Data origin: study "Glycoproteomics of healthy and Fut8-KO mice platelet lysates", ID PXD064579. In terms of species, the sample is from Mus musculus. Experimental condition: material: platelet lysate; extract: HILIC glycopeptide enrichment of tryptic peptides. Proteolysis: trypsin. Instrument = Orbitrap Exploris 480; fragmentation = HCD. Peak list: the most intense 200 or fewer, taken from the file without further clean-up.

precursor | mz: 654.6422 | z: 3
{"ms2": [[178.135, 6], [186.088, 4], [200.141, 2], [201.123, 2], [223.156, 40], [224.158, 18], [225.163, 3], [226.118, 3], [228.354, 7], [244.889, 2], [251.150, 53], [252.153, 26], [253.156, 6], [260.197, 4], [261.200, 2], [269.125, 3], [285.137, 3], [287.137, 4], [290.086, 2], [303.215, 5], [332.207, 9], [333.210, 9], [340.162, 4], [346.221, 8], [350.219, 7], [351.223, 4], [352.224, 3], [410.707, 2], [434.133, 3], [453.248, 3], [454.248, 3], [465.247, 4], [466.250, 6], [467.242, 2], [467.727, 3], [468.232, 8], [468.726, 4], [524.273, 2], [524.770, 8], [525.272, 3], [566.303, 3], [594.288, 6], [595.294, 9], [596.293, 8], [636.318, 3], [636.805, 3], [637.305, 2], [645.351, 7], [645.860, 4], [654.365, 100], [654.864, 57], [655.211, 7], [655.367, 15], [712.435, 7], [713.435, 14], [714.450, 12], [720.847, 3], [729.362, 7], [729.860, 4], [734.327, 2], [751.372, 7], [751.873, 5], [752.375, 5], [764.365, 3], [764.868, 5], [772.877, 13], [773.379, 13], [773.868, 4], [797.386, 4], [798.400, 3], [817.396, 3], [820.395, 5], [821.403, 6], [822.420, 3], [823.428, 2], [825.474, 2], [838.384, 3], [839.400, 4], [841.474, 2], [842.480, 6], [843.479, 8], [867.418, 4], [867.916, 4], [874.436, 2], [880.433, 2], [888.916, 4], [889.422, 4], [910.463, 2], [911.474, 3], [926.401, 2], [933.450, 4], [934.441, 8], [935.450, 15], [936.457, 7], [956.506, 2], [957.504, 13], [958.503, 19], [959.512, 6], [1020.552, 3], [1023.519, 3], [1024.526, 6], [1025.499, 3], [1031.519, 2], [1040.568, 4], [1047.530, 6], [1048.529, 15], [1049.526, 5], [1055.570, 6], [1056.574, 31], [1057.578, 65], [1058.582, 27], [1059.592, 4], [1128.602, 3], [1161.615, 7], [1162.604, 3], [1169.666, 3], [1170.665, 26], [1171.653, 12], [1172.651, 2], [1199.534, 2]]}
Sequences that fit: no confident match